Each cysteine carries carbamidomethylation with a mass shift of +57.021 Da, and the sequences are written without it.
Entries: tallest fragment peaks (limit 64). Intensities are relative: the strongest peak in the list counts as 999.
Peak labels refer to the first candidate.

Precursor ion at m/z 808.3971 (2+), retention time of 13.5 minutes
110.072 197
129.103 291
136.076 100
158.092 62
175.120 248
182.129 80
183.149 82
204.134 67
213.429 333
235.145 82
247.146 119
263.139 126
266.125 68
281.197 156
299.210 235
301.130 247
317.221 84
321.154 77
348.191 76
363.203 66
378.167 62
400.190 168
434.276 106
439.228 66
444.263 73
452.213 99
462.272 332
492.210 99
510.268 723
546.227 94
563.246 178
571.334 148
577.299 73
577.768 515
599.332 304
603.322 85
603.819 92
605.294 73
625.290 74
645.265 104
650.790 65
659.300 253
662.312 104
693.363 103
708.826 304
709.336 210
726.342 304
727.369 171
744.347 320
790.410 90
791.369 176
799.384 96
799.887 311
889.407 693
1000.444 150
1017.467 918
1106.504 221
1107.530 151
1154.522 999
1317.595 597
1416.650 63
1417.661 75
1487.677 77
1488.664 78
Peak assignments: 110.072 (immonium H); 136.076 (immonium Y); 158.092 (y1-NH3); 175.120 (y1); 182.129 (b2-H2O); 235.145 (internal-VY-CO); 263.139 (internal-VY); 266.125 (internal-HQ); 281.197 (b3-H2O); 299.210 (b3); 301.130 (internal-YH); 321.154 (y2-NH3); 434.276 (a4); 439.228 (y3); 444.263 (b4-H2O); 462.272 (b4); 510.268 (y4); 571.334 (a5); 577.768 (y9^2); 599.332 (b5); 625.290 (y5); 650.790 (y10-NH3^2); 659.300 (y10^2); 708.826 (y11^2); 726.342 (y6); 744.347 (y12^2); 799.384 (precursor-H2O^2); 799.887 (precursor-NH3^2); 889.407 (y7); 1000.444 (y8-NH3); 1017.467 (y8); 1154.522 (y9); 1317.595 (y10); 1416.650 (y11); 1417.661 (y11 M+1); 1487.677 (y12)
Suggested sequence: KAVYHQYTDATYR
Confidence: high
Molecular formula: C73H106N20O22; Error: +0.4 ppm; Matched intensity: 72%; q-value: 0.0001; From protein: ferroxidase (cp, Q7ZU12); Protein positions: 72-84; Measured neutral mass: 1614.780 Da

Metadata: Species: Danio rerio. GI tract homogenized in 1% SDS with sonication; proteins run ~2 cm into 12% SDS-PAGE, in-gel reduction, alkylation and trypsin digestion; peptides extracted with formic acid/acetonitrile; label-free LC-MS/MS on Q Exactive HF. Sample conditions: material: gastrointestinal tract. Digestion: trypsin. Note that the data were acquired on Q Exactive HF with HCD fragmentation.